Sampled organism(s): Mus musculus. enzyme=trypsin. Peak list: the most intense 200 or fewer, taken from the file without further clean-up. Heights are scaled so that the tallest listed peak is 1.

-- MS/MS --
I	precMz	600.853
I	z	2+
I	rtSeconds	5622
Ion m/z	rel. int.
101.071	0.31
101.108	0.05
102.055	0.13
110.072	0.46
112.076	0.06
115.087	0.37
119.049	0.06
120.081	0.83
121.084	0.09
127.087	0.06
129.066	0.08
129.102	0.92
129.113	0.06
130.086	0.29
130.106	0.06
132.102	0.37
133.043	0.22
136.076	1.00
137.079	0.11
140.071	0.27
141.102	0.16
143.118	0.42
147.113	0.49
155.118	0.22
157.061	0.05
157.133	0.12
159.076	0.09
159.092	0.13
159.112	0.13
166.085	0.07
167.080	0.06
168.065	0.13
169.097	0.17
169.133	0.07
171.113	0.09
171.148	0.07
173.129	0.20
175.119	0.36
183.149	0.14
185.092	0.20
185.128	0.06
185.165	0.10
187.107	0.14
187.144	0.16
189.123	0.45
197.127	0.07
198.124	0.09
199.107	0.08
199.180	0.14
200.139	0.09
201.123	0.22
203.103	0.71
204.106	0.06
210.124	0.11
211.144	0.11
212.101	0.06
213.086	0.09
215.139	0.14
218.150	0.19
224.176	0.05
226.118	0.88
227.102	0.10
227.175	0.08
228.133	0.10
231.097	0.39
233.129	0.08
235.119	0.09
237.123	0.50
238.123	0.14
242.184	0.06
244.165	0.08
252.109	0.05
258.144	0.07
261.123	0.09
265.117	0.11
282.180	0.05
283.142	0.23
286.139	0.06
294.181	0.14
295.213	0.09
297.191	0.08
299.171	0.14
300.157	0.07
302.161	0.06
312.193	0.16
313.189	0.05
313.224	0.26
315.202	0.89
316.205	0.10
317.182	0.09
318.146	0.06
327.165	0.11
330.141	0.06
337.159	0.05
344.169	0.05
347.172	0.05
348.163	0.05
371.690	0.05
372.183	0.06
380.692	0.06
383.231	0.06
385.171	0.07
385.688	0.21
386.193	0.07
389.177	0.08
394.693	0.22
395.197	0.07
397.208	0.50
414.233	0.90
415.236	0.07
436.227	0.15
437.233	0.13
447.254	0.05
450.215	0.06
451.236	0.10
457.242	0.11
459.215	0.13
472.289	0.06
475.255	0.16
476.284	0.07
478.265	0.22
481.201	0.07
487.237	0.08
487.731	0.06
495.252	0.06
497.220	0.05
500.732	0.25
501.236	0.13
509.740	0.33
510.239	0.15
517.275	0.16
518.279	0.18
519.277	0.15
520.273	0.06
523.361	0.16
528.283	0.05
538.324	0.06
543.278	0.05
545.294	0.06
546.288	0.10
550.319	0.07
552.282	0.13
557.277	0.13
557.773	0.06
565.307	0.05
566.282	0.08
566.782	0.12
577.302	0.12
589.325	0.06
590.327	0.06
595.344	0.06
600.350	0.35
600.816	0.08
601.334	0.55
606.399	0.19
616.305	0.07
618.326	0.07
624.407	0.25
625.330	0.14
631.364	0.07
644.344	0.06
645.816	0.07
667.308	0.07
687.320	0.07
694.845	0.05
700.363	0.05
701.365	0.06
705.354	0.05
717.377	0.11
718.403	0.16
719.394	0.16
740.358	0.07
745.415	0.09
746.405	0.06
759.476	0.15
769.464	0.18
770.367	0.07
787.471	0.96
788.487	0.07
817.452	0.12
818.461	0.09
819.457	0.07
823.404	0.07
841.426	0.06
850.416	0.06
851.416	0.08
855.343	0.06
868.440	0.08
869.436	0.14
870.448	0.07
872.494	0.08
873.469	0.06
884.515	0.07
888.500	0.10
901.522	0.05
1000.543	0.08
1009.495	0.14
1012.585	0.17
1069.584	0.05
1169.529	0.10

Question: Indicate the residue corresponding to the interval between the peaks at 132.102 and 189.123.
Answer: The spacing of 57.021 matches glycine (G), whose residue mass is 57.021.

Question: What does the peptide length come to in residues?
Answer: Peptide length = 11 residues.

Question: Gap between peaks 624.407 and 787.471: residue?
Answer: Here the gap is 163.064, a match for tyrosine (Y) with its residue mass of 163.063.

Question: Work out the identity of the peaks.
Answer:
132.102  y1 +L
189.123  y2 +G
317.182  y3 +Q
414.233  y4 +P
577.302  y5 +Y
242.184  b2 +KL
313.224  b3 +A
523.361  b5 +PI
624.407  b6 +T
787.471  b7 +Y
1012.585  b9 +PQ
171.113  y2-H2O
299.171  y3-H2O
300.157  y3-NH3
397.208  y4-NH3
224.176  b2-H2O
295.213  b3-H2O
606.399  b6-H2O
769.464  b7-H2O
101.108  a1
759.476  a7
282.180  internal LAP
283.142  internal PQG
294.181  internal PIT-H2O
312.193  internal PIT
383.231  internal APIT
475.255  internal PITY
700.363  internal PITYPQ
101.071  immonium Q
136.076  immonium Y
137.079  immonium Y iso1
415.236  y4 iso1

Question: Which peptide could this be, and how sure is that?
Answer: KLAPITYPQGL
Confidence in the match: 99%

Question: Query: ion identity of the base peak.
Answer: It is immonium Y at m/z 136.076: the immonium ion of tyrosine.

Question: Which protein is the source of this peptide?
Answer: Ras-related C3 botulinum toxin substrate 2 (Rac2, Q05144), residues 133 to 143 (shared; other genes: 1).

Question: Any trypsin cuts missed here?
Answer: Count: 1. Location: after K1.

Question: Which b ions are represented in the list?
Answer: b2, b3, b5, b6, b7 and b9.